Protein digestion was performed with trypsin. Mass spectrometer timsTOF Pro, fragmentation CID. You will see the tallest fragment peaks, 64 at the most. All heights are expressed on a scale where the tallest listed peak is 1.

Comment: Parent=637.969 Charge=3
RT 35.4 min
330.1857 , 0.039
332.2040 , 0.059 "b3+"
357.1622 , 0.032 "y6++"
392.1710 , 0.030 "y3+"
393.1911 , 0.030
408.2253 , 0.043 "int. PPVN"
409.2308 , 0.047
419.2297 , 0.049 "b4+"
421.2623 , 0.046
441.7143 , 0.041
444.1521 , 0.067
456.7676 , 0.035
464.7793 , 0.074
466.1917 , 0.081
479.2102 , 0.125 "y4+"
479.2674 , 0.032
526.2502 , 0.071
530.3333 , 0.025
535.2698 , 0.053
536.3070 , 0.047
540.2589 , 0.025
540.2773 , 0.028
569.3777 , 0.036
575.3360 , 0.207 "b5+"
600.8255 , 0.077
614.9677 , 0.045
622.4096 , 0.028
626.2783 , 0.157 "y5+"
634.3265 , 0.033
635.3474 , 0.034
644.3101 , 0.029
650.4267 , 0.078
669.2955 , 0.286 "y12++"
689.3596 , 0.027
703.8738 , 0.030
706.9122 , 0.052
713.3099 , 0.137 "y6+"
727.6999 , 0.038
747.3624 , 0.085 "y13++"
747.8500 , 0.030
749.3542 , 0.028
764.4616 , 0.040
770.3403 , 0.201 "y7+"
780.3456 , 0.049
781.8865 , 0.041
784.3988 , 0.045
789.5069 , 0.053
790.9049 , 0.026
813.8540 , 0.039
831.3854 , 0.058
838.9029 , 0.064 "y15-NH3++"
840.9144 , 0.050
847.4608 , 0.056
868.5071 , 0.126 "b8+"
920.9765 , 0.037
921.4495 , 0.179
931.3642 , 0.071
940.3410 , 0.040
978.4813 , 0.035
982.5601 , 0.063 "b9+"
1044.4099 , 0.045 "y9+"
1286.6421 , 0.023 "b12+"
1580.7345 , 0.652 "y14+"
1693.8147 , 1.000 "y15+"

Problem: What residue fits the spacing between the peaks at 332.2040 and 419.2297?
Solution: The residue mass of serine (S) is 87.0320, which matches the gap of 87.0257.

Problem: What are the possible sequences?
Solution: AFLSRPPVNC(cam)GSFSC(cam)GR, probability 99%

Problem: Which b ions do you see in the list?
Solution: b3, b4, b5, b8, b9 and b12.